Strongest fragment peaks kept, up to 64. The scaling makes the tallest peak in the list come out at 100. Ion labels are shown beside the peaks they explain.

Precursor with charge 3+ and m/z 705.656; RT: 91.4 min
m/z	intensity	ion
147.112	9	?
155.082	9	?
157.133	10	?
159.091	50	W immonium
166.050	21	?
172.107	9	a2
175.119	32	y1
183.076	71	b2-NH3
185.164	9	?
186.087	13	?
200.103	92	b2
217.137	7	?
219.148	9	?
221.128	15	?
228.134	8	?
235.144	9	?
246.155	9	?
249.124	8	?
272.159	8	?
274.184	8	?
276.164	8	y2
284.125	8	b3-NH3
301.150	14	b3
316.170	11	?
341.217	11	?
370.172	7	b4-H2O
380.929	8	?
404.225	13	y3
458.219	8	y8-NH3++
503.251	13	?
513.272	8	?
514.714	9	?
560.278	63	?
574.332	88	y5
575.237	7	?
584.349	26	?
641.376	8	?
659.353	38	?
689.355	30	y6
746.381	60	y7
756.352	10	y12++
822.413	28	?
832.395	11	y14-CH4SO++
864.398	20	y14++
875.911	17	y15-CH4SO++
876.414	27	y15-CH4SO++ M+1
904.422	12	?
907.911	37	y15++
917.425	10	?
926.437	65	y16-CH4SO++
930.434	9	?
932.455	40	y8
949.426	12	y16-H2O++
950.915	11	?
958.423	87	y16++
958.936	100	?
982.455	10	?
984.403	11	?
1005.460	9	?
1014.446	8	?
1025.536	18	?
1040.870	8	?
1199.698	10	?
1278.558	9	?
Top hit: AQTSTDRFEM(ox)WGDGLQTR
Confidence in the match: 0.99
Modifications: oxidation on M10
Molecular formula: C88H135N27O32S
Matched intensity: 57%
Species: Arabidopsis thaliana
Stretches of unproven order: A1-Q2, T5-D6, R7-M10, G14-L15

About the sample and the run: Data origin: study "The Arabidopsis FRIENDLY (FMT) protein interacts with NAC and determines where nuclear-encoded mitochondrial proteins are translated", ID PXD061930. Species sampled: Arabidopsis thaliana. Recorded for this sample: material: seedlings; time: 8 days growth, 6 h biotin labelling; medium: liquid medium; extract: streptavidin-purified biotinylated proteins, on-bead trypsin digest. Proteins were proteolysed with trypsin. Measurements were performed with Q Exactive Plus as the instrument.